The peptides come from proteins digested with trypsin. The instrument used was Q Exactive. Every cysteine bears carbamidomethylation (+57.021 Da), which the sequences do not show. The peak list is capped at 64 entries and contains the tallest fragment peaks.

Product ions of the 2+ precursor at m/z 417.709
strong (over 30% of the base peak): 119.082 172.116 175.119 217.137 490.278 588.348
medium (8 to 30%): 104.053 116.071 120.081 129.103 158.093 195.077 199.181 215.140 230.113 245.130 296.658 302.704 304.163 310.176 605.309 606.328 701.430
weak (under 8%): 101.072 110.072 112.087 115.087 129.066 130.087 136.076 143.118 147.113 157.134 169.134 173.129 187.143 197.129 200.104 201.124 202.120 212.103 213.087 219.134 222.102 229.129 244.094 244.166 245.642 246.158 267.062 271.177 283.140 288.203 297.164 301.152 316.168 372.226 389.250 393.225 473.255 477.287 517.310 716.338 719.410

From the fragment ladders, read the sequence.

The 2+ precursor ion, m/z 417.709, has neutral mass 833.403 Da.

y ions in order from the C-terminus, measured from water plus a proton (19.018):
y1 175.119: +156.101 = R
y2 246.158: +71.039 = A
y3 393.225: +147.067 = F
y4 490.278: +97.053 = P
y5 605.309: +115.031 = D
Last y ion to MH+: 229.10 = a mass that would fit Q + T

The steps fix {229.10}DPFAR, where a mass stands for residues that they leave open.

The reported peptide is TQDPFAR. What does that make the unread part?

229.10 = TQ (calculated 229.106)
The peptide's calculated mass is 833.403 Da.

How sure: 0.99
Ions assigned: 101.072 [Q immonium]; 112.087 [R-NH3 immonium]; 120.081 [F immonium]; 158.093 [y1-NH3]; 175.119 [y1]; 202.120 [a2]; 212.103 [b2-H2O]; 213.087 [b2-NH3]; 229.129 [y2-NH3]; 230.113 [b2]; 245.642 [y4++]; 246.158 [y2]; 316.168 [int. PFA]; 393.225 [y3]; 473.255 [y4-NH3]; 490.278 [y4]; 605.309 [y5]; 716.338 [y6-NH3]